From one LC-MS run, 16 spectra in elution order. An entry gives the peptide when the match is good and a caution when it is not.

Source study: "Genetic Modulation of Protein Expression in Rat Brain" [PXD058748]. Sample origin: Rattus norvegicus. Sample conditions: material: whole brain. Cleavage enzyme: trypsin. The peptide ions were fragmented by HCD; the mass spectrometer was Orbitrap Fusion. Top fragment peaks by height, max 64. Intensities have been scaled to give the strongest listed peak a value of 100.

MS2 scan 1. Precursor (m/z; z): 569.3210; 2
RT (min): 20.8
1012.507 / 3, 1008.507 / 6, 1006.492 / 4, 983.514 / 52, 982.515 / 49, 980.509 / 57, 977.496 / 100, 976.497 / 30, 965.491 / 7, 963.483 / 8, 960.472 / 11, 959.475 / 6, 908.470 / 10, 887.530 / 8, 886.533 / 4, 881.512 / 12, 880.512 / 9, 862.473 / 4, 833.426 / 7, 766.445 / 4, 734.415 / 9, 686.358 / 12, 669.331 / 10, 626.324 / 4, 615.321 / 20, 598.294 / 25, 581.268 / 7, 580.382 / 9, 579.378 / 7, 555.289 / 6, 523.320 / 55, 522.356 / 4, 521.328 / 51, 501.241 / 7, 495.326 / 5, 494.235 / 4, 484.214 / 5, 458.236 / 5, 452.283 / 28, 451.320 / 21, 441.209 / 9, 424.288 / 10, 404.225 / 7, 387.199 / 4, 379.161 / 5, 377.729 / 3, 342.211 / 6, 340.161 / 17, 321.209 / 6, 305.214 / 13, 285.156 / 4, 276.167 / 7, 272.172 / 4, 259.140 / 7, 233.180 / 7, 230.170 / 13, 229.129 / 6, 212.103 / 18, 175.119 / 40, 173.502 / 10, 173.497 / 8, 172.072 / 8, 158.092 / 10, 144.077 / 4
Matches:
- [TMTpro]-FAPNQTR (confidence 0.99)
Fragment ions:
b2: 523.32
y1: 175.12
b1: 452.28
y5-NH3: 598.29
y5: 615.32
internal PNQ: 340.16
whole tag: 305.21
y6: 686.36
y1-NH3: 158.09
y6-NH3: 669.33
a1: 424.29
b4: 734.42
internal PNQT: 441.21
y2: 276.17
y2-NH3: 259.14
y4-NH3: 501.24
y3: 404.23
a2: 495.33
b5: 862.47
y3-NH3: 387.20

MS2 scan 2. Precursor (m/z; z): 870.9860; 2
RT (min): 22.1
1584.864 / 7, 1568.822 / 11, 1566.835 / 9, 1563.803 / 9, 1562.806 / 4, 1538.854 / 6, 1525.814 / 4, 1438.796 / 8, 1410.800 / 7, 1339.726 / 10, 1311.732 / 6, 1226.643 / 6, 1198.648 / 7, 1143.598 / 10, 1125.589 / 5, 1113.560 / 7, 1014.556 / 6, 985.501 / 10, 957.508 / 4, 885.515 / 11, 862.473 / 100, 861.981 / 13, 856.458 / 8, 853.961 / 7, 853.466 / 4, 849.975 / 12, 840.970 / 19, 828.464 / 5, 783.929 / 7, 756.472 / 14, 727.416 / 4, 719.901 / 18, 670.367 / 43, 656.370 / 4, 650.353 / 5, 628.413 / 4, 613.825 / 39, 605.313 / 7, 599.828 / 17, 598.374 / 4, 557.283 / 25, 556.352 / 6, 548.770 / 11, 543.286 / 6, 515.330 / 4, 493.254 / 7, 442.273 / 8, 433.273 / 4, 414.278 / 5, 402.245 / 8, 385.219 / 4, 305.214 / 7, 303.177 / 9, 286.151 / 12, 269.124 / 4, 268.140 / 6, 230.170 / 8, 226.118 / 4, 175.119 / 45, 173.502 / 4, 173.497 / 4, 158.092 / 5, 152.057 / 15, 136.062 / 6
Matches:
- [TMTpro]-HREEEQLLVQR (confidence 0.99)
Fragment ions:
prec-NH3²⁺: 862.47
y1: 175.12
b8²⁺: 670.37
b7²⁺: 613.83
b6²⁺: 557.28
b9²⁺: 719.90
y6: 756.47
prec-H2O²⁺: 861.98
y2-NH3: 286.15
b6-NH3²⁺: 548.77
y7: 885.52
y9: 1143.60
b5: 985.50
b8: 1339.73
y2: 303.18
y3: 402.25
b4: 856.46
b1: 442.27
b9: 1438.80
a9: 1410.80
a7: 1198.65
b10²⁺: 783.93
b6: 1113.56
b5²⁺: 493.25
whole tag: 305.21
b7-NH3²⁺: 605.31
a8: 1311.73
y8: 1014.56
b7: 1226.64
a4: 828.46
a1: 414.28
y10²⁺: 650.35
y9-H2O: 1125.59
y1-NH3: 158.09
b2: 598.37
y3-NH3: 385.22
y5: 628.41
a5: 957.51
b3: 727.42
y4: 515.33

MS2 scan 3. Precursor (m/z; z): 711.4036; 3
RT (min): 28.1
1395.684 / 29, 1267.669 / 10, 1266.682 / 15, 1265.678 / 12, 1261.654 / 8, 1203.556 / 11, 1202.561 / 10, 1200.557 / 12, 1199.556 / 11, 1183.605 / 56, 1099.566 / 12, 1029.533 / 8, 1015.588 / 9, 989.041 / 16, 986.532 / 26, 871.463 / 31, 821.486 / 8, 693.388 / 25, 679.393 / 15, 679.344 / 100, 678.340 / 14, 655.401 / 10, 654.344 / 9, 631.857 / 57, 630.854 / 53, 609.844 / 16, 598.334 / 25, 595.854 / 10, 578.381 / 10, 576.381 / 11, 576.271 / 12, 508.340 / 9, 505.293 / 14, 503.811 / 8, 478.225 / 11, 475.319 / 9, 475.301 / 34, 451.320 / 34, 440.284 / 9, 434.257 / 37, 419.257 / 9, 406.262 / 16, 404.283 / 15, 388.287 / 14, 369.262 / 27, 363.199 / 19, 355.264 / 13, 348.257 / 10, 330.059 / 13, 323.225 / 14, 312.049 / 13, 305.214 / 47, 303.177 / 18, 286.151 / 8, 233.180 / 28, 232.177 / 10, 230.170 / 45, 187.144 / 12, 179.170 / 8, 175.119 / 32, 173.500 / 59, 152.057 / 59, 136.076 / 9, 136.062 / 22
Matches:
- [TMTpro]-K[TMTpro]PDGPSAPVVSGEQR (confidence 0.99)
Fragment ions:
y12: 1183.61
whole tag: 305.21
b3²⁺: 475.30
y1: 175.12
y8: 871.46
y14: 1395.68
b1²⁺: 369.26
y2: 303.18
y5: 576.27
b6²⁺: 595.85
y10: 1029.53
y2-NH3: 286.15
b4²⁺: 503.81

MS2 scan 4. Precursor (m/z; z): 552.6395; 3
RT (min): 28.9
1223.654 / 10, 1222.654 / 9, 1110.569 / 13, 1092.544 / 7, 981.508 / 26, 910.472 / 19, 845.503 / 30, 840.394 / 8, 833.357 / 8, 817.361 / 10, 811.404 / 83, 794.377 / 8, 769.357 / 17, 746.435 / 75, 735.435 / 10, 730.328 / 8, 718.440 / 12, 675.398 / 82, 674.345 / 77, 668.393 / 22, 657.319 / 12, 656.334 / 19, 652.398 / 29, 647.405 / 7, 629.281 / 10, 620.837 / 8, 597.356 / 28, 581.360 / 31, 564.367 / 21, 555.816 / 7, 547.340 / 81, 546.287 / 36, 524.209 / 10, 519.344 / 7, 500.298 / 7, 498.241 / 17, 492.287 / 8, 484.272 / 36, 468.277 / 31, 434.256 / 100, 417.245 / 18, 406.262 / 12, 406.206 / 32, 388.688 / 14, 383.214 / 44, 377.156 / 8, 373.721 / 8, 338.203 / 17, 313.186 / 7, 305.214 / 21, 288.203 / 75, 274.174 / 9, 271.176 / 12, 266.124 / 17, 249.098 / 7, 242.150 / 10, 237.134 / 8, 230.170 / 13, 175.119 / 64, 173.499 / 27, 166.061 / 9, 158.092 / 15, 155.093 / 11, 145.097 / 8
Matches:
- [TMTpro]-ELQAVHQEELR (confidence 0.99)
Fragment ions:
b1: 434.26
y6: 811.40
b3: 675.40
b2: 547.34
y5: 674.35
b4: 746.44
y2: 288.20
y1: 175.12
y4: 546.29
y6²⁺: 406.21
b5: 845.50
y8: 981.51
whole tag: 305.21
y7: 910.47
y5-H2O: 656.33
y3: 417.25
internal HQ: 266.12
y1-NH3: 158.09
y2-NH3: 271.18
a4: 718.44
a1: 406.26
y5-NH3: 657.32
y10 M+1: 1223.65
internal HQEE: 524.21
internal LQ: 242.15
y10: 1222.65
internal VH: 237.13
y6-NH3: 794.38
y9-NH3: 1092.54
b7²⁺: 555.82
a2: 519.34
internal LQA: 313.19
a3: 647.41
Another precursor seems to contribute: [TMTpro]-YLATASTM[Oxidation]DHAR (3+, m/z 552.95): y3 383.21, y4 498.24, b2 581.36, b3 652.40, y7 833.36

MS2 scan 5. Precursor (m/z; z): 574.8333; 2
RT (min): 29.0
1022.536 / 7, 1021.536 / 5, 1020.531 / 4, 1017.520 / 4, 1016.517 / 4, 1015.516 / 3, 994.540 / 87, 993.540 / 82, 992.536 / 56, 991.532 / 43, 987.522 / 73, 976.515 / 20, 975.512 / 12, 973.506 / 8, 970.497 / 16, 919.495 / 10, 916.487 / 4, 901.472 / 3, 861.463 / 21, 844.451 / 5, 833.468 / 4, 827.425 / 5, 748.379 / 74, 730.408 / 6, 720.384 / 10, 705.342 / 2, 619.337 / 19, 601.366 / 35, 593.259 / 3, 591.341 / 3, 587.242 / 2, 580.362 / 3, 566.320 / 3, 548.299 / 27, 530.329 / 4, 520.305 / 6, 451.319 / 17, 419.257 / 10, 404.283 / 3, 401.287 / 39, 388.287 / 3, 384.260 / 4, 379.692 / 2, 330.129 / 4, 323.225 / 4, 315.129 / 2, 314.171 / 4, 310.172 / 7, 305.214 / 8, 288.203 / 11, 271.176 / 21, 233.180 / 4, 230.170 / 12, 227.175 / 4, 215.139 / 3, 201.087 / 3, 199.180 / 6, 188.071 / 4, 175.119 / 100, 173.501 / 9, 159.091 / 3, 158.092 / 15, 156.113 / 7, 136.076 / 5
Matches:
- [TMTpro]-NEAEILR (confidence 0.60)
- [TMTpro]-NEAELLR (confidence 0.35)
Fragment ions (best match):
y1: 175.12
b4: 748.38
y3: 401.29
y5: 601.37
b2: 548.30
y2-NH3: 271.18
b5: 861.46
b3: 619.34
y1-NH3: 158.09
y2: 288.20
a4: 720.38
b1: 419.26
whole tag: 305.21
y6: 730.41
a2: 520.31
internal IL-CO: 199.18
internal EAE: 330.13
y3-NH3: 384.26
a5: 833.47
internal IL: 227.18
internal AEI: 314.17
y4: 530.33
prec-NH3²⁺: 566.32
a3: 591.34
internal EA: 201.09

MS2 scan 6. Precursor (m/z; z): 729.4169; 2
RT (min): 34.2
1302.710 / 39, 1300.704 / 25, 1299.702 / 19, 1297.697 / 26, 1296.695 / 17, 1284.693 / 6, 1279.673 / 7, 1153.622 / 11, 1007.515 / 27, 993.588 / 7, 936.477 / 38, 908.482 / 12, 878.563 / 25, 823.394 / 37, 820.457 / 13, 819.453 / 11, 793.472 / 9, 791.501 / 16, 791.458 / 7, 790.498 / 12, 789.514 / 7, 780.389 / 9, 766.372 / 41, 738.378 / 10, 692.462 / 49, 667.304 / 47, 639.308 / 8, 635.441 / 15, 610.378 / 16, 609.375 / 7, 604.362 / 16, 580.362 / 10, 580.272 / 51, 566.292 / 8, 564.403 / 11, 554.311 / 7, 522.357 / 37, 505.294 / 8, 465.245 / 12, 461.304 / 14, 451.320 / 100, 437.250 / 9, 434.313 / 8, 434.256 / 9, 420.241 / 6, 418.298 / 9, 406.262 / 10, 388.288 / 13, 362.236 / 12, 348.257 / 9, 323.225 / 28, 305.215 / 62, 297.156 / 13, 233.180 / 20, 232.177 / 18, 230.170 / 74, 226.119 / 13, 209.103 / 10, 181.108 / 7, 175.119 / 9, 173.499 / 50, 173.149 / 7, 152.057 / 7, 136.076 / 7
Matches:
- [TMTpro]-TC[Carbamidomethyl]VDNLK[TMTpro] (confidence 0.85)
Fragment ions:
y1: 451.32
whole tag: 305.22
b6: 1007.52
y2: 564.40
b1: 406.26
b4: 780.39
y4: 793.47
b2: 566.29

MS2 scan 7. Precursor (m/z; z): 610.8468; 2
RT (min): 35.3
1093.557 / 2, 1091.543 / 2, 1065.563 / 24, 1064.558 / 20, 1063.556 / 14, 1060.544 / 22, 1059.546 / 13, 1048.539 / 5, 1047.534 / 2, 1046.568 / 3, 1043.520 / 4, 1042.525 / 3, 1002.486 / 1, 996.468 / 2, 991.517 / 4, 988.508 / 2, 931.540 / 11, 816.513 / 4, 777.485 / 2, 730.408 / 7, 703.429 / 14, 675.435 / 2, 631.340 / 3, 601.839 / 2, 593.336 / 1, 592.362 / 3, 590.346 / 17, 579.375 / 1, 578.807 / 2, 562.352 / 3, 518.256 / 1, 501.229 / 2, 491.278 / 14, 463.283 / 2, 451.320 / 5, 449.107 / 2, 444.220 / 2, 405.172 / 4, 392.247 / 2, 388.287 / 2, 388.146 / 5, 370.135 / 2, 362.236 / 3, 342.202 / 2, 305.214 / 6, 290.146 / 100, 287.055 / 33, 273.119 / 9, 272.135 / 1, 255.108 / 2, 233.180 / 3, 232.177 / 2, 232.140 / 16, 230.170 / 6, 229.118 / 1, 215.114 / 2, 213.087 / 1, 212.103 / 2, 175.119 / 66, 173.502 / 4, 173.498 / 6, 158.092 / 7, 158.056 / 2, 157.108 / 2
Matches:
- [TMTpro]-GEVLLDDR (confidence 0.90)
Fragment ions:
y2: 290.15
y1: 175.12
b3: 590.35
b4: 703.43
b2: 491.28
b6: 931.54
y2-NH3: 273.12
y1-NH3: 158.09
y6: 730.41
whole tag: 305.21
y3-NH3: 388.15
y3: 405.17
b5: 816.51
b1: 362.24
b7: 1046.57
a3: 562.35
y5: 631.34
a4: 675.44
prec-H2O²⁺: 601.84
y4-NH3: 501.23
a2: 463.28
internal EVL: 342.20
y1-H2O: 157.11
y4: 518.26
y2-H2O: 272.14
internal EV: 229.12

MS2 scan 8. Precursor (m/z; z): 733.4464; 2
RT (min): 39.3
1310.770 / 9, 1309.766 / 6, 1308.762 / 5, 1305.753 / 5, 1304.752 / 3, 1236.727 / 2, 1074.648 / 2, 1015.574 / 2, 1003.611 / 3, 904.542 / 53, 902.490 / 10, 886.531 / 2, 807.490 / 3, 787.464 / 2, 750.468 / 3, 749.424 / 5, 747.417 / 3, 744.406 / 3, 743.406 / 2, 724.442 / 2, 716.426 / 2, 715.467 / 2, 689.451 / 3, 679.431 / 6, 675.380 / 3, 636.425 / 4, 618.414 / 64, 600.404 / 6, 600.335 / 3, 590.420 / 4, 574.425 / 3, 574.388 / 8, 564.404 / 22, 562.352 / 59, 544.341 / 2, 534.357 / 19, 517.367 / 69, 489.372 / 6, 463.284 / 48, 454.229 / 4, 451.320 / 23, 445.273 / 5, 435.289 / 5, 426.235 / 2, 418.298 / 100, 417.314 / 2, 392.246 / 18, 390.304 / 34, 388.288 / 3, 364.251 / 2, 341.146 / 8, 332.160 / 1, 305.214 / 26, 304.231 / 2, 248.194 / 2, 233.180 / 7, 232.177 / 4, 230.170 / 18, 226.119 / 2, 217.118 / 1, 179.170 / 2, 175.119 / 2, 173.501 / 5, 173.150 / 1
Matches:
- [TMTpro]-SLGPQDLK[TMTpro] (confidence 0.99)
Fragment ions:
b3: 562.35
y5: 904.54
whole tag: 305.21
y1: 451.32
y2: 564.40
a3: 534.36
b1: 392.25
b6: 902.49
internal PQD: 341.15
y3: 679.43
internal PQDL: 454.23
y4: 807.49
a1: 364.25
b7: 1015.57
y5-H2O: 886.53
b5: 787.46
prec-H2O²⁺: 724.44
b3-H2O: 544.34
y7: 1074.65

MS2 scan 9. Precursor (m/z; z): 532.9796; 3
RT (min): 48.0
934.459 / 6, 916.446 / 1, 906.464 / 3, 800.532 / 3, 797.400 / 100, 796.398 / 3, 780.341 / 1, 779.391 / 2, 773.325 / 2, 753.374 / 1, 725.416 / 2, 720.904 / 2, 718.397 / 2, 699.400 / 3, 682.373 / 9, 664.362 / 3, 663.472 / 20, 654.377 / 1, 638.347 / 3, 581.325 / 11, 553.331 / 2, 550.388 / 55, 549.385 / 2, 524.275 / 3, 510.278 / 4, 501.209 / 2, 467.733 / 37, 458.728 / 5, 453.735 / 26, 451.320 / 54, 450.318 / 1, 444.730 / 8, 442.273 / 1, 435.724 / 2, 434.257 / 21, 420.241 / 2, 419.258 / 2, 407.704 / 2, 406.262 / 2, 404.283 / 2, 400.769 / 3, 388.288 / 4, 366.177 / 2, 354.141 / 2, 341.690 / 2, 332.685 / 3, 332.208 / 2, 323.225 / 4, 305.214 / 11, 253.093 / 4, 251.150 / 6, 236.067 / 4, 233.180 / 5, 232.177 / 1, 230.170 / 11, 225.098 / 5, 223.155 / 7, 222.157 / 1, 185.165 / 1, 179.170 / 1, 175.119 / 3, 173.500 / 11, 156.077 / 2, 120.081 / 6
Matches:
- [TMTpro]-EFTDHLVK[TMTpro] (confidence 0.99)
Fragment ions:
b4: 797.40
y2: 550.39
y1: 451.32
b5²⁺: 467.73
b1: 434.26
y3: 663.47
whole tag: 305.21
b2: 581.33
b3: 682.37
internal HL-CO: 223.16
b5: 934.46
internal HL: 251.15
F immonium: 120.08
b5-H2O²⁺: 458.73
internal DH-CO: 225.10
internal DH: 253.09
b6²⁺: 524.28
a5: 906.46
y4: 800.53
y4²⁺: 400.77
b3-H2O: 664.36
b4-H2O: 779.39
internal FTDH: 501.21
a1: 406.26
internal DHL: 366.18
internal TDH: 354.14
a2: 553.33
a3: 654.38
b5-H2O: 916.45

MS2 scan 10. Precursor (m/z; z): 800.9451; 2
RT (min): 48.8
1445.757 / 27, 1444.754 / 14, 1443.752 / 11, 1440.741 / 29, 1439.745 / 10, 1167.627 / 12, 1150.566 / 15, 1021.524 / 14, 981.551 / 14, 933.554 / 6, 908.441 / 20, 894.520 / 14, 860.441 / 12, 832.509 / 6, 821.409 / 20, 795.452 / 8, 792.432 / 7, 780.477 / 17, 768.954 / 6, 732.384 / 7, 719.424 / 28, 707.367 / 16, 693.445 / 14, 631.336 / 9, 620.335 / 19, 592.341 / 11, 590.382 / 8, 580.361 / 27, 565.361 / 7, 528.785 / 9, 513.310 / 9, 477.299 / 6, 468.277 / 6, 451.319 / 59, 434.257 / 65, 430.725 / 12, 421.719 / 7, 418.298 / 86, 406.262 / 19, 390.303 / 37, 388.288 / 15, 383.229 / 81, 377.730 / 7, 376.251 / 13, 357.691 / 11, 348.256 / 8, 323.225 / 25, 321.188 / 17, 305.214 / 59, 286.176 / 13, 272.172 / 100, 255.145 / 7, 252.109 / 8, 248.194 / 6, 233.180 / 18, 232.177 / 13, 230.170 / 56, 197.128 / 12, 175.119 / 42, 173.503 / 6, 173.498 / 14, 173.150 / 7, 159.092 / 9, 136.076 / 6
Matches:
- [TMTpro]-EWSNSLEK[TMTpro] (confidence 0.99)
Fragment ions:
b1: 434.26
y1: 451.32
whole tag: 305.21
y2: 580.36
b4: 821.41
b5: 908.44
b2: 620.34
a1: 406.26
y4: 780.48
b3: 707.37
b7: 1150.57
y3: 693.45
b6: 1021.52
y6: 981.55
y5: 894.52
y7: 1167.63
a2: 592.34
W immonium: 159.09
prec-NH3²⁺: 792.43

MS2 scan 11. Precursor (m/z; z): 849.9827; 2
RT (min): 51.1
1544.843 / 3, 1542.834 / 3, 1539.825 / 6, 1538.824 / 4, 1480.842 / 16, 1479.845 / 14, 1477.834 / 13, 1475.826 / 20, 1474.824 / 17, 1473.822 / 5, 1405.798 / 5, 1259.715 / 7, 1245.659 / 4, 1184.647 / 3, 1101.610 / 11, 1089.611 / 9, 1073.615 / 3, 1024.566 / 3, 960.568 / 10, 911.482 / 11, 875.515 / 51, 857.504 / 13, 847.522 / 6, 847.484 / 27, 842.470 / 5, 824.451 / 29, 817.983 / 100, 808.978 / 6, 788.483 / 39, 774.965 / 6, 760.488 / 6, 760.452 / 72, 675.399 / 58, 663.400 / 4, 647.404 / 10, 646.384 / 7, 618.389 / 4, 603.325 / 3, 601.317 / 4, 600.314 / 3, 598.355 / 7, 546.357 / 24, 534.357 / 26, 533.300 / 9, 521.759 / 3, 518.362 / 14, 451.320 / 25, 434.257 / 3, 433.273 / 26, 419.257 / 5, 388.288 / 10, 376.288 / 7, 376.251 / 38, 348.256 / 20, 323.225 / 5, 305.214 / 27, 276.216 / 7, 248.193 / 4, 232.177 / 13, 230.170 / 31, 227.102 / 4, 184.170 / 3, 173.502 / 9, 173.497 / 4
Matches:
- [TMTpro]-AGLELSPEM[Oxidation]K[TMTpro] (confidence 0.99)
Fragment ions:
prec-CH4SO²⁺: 817.98
y4-CH4SO: 760.45
b4: 675.40
b6: 875.52
b5: 788.48
b1: 376.25
y4: 824.45
whole tag: 305.21
y5-CH4SO: 847.48
y2-CH4SO: 534.36
b2: 433.27
y1: 451.32
b3: 546.36
a1: 348.26
a3: 518.36
b6-H2O: 857.50
b8: 1101.61
y5: 911.48
a4: 647.40
y6-CH4SO: 960.57
y7-CH4SO: 1089.61
y2: 598.36
y9-CH4SO: 1259.72
a5: 760.49
a6: 847.52
y3-CH4SO: 663.40
y6: 1024.57
b9-CH4SO: 1184.65
a8: 1073.62

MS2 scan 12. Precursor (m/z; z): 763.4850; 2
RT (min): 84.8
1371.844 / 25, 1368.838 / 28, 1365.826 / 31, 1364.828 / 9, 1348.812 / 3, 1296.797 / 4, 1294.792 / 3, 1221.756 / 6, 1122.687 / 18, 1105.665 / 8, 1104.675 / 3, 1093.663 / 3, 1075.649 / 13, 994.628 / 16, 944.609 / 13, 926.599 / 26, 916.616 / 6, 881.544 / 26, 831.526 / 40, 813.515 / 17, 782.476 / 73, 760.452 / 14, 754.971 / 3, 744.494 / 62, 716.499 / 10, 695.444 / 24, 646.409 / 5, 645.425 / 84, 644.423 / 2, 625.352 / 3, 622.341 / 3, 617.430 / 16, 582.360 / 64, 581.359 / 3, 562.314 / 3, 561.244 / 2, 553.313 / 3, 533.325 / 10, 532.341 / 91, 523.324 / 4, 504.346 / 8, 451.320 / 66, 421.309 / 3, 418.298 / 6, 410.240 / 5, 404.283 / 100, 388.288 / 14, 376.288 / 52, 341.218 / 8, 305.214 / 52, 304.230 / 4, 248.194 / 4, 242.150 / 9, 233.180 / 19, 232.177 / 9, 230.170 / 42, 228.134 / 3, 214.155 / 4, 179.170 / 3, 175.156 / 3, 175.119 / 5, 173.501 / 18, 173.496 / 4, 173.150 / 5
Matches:
- [TMTpro]-VQLVSIMK[TMTpro] (confidence 0.99)
Fragment ions:
b1: 404.28
b2: 532.34
b3: 645.43
y4: 782.48
y1: 451.32
y2: 582.36
b4: 744.49
a1: 376.29
whole tag: 305.21
b5: 831.53
y5: 881.54
b6-H2O: 926.60
y3: 695.44
y7: 1122.69
b5-H2O: 813.52
a3: 617.43
y6: 994.63
b6: 944.61
b7: 1075.65
a4: 716.50
internal QL: 242.15
internal QLV: 341.22
a2: 504.35
y7-NH3: 1105.67
a6: 916.62
internal QL-CO: 214.16
y7-H2O: 1104.68
prec-NH3²⁺: 754.97

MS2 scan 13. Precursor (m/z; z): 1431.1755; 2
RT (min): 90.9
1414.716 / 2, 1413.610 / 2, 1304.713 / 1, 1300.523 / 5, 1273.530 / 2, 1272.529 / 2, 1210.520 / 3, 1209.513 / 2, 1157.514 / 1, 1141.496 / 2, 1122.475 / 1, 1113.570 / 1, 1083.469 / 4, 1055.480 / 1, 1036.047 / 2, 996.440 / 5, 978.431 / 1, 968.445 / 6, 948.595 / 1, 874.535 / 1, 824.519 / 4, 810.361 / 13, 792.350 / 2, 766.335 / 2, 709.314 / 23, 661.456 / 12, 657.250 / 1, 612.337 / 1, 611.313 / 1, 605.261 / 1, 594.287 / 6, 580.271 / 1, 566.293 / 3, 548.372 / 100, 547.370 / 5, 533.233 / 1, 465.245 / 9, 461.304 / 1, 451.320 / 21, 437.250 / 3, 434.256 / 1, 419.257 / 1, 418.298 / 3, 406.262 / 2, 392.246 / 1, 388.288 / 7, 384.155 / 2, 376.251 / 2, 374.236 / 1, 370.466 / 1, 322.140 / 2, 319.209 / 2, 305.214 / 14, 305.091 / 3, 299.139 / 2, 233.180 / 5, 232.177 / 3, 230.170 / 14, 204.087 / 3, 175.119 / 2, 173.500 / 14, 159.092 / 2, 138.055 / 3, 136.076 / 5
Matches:
- [TMTpro]-C[Carbamidomethyl]EDTWSGC[Carbamidomethyl]IMGDTGYYLPK[TMTpro] (confidence 0.99)
Fragment ions:
y2: 548.37
b3: 709.31
y1: 451.32
whole tag: 305.21
b4: 810.36
y3: 661.46
b1: 465.25
a5: 968.45
b2: 594.29
b8: 1300.52
b5: 996.44
Y immonium: 136.08
y4: 824.52
b6: 1083.47
a1: 437.25
internal SGC[Carbamidomethyl]: 305.09
a2: 566.29
b4-H2O: 792.35
b9: 1413.61
a8 M+1: 1273.53
a8: 1272.53
internal TGY: 322.14
internal GYY: 384.16
W immonium: 159.09
b5-H2O: 978.43
a6: 1055.48
b7-H2O: 1122.48

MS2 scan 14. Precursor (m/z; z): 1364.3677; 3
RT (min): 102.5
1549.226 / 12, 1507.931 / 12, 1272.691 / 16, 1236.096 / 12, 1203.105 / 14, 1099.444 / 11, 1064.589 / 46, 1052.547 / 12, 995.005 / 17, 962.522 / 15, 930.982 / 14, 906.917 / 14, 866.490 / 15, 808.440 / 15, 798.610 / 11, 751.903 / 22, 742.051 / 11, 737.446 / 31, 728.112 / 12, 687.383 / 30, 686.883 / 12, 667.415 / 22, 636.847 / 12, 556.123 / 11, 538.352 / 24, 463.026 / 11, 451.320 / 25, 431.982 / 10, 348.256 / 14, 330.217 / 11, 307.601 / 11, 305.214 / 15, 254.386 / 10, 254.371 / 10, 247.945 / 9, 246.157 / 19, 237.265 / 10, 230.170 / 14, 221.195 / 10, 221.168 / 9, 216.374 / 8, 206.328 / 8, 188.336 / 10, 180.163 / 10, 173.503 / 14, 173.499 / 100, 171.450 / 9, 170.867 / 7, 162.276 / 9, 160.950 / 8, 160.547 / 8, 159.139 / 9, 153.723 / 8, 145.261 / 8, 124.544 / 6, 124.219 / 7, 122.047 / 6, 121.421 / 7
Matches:
- [TMTpro]-SAIRDDNPVVMLENELM[Oxidation]YGVAFELPTEAQSK[TMTpro] (confidence 0.90)
Fragment ions:
y7: 1064.59
y4: 737.45
y1: 451.32
y2: 538.35
b11²⁺: 751.90
b9: 1272.69
b6: 962.52
y5: 866.49
whole tag: 305.21
b12²⁺: 808.44
b9²⁺: 636.85
y16²⁺: 1052.55

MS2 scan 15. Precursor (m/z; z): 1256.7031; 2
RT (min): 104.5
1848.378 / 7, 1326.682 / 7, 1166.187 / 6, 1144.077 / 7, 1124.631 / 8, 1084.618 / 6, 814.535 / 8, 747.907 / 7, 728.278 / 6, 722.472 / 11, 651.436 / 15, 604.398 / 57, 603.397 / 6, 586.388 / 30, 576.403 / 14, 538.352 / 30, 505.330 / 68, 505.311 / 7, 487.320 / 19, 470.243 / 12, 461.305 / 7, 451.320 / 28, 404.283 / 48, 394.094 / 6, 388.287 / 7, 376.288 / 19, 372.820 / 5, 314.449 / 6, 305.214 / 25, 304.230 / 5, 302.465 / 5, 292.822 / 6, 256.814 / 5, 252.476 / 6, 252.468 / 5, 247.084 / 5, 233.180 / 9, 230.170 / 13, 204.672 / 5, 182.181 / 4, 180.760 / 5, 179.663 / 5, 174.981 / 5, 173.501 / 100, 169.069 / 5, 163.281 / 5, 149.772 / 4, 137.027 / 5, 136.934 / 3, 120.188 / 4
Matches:
- [TMTpro]-VTVPLMGAISDLC[Carbamidomethyl]EALSK[TMTpro] (confidence 0.99)
Fragment ions:
b2: 505.33
b3: 604.40
b1: 404.28
y2: 538.35
b3-H2O: 586.39
y1: 451.32
whole tag: 305.21
b2-H2O: 487.32
a1: 376.29
y3: 651.44
a3: 576.40
internal PLMGA: 470.24
y4: 722.47
y7: 1124.63
b5: 814.54
y9: 1326.68

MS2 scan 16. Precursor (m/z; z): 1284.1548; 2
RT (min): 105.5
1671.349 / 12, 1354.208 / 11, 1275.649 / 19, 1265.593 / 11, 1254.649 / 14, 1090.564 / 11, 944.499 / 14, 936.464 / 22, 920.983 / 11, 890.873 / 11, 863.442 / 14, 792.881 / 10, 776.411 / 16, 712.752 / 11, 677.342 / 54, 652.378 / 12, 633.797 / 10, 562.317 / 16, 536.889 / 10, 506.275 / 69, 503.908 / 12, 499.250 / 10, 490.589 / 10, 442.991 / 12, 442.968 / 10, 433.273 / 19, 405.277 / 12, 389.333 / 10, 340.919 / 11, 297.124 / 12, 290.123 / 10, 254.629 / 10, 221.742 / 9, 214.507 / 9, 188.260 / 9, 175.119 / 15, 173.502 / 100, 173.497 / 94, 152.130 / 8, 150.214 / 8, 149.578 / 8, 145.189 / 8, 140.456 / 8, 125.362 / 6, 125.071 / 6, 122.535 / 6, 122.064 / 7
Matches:
- [TMTpro]-QEDVSVQLEALDIMADMLSR (confidence 0.90)
Fragment ions:
y4: 506.28
b3: 677.34
y8: 936.46
prec-NH3²⁺: 1275.65
b1: 433.27
b4: 776.41
b2: 562.32
y1: 175.12
b5: 863.44
b6-H2O: 944.50
a1: 405.28
b7: 1090.56